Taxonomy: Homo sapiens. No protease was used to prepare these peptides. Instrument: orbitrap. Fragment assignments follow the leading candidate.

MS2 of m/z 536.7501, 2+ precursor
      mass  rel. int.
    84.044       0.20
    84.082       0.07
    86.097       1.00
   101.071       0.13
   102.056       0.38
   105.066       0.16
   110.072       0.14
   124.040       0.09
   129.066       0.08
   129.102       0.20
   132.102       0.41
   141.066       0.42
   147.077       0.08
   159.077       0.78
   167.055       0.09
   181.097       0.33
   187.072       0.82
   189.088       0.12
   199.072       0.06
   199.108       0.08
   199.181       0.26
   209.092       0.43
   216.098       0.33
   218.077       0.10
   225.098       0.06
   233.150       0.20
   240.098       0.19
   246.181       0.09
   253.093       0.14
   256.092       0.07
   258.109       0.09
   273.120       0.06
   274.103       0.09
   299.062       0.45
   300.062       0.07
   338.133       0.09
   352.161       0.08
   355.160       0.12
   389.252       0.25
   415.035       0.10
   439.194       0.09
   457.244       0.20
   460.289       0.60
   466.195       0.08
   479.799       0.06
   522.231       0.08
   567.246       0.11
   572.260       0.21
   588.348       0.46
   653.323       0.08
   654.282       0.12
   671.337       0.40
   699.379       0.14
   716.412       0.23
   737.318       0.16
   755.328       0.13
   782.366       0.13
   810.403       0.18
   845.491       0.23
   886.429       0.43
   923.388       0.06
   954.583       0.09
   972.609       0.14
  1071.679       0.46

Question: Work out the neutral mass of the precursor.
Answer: Neutral mass = 2 × (m/z − 1.00728) = 1071.486 Da.

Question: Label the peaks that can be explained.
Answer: y1 +I (132.102); y2 +T (233.150); y4 +HS (457.244); y6 +VD (671.337); y8 +SQ (886.429); b2 +GE (187.072); b3 +S (274.103); y6-H2O (653.323); y7-NH3 (782.366); b3-H2O (256.092); b9-H2O (923.388); a2 (159.077); int. VDH (352.161); int. VDHS (439.194); E-H2O immonium (84.044); L/I immonium (86.097); Q immonium (101.071); E immonium (102.056); H immonium (110.072)

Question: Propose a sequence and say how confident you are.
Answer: GESQVDHSTI, probability 0.99

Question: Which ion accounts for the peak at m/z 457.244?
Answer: m/z 457.244 is y4: the last 4 residues (HSTI), charge 1+.